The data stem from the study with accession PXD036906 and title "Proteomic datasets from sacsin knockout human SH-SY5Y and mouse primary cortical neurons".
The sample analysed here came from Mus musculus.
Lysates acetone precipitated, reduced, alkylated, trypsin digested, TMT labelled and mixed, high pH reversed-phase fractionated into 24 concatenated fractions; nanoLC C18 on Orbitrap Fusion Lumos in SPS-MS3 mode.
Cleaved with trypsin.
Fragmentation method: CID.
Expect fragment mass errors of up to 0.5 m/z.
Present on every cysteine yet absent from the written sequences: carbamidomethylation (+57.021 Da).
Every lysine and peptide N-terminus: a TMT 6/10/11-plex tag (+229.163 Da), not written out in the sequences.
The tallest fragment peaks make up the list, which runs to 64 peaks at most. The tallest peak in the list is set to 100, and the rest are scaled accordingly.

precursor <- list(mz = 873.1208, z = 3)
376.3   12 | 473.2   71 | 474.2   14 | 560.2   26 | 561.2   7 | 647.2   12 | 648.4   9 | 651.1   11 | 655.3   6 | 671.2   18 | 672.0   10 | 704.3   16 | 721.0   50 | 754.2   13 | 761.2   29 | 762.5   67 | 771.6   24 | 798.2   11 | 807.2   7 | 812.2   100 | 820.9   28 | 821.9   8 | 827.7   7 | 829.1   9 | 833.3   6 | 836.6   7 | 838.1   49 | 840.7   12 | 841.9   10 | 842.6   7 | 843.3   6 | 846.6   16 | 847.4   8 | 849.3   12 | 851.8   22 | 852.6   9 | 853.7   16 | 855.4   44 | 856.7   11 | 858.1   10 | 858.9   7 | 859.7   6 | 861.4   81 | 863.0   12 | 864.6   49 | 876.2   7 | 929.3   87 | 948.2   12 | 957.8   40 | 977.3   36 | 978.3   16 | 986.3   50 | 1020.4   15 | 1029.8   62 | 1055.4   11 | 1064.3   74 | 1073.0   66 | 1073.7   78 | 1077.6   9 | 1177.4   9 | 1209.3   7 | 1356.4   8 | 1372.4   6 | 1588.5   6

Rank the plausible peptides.
EQQAEHFLEVTVTDGGSSPK (confidence 0.99)

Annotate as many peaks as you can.
929.3 (b14^2), 473.2 (y2), 1073.0 (b18^2), 1029.8 (b17^2), 986.3 (b16^2), 721.0 (b10^2), 957.8 (b15^2), 977.3 (y8), 820.9 (b12^2), 560.2 (y3), 771.6 (b11^2), 671.2 (b9^2), 978.3 (y8 isotope), 704.3 (y5), 1020.4 (b17-H2O^2), 474.2 (y2 isotope), 647.2 (y4), 376.3 (y1), 876.2 (y7), 561.2 (y3 isotope), 833.3 (y14^2)

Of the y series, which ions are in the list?
y1, y2, y3, y4, y5, y7, y8 and y14.

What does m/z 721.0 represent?
m/z 721.0 corresponds to b10^2, i.e. the first 10 residues (EQQAEHFLEV), charge 2+.

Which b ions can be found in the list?
b9, b10, b11, b12, b14, b15, b16, b17 and b18.